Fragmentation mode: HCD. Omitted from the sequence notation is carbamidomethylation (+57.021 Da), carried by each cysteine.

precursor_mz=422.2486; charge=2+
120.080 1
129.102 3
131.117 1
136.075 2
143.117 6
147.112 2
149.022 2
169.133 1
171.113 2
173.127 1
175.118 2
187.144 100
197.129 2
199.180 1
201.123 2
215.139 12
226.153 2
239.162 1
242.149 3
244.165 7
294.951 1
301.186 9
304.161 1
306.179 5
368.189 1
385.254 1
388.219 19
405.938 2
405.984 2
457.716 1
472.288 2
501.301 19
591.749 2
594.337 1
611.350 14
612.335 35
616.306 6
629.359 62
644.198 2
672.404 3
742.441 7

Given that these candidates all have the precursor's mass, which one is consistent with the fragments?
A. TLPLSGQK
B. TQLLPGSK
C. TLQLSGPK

Final answer: C, TLQLSGPK. Ion types: b and y; matched: 4 for A, 4 for B and 8 for C.

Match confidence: 99%
Peaks accounted for: [(129.10, "y1-H2O"), (147.11, "y1"), (173.13, "LS-CO internal"), (187.14, "a2"), (197.13, "b2-H2O"), (201.12, "LS internal"), (215.14, "b2"), (226.15, "y2-H2O"), (242.15, "y5-H2O++"), (244.17, "y2"), (301.19, "y3"), (306.18, "y6-H2O++"), (388.22, "y4"), (501.30, "y5"), (611.35, "y6-H2O"), (612.34, "y6-NH3"), (629.36, "y6"), (742.44, "y7")]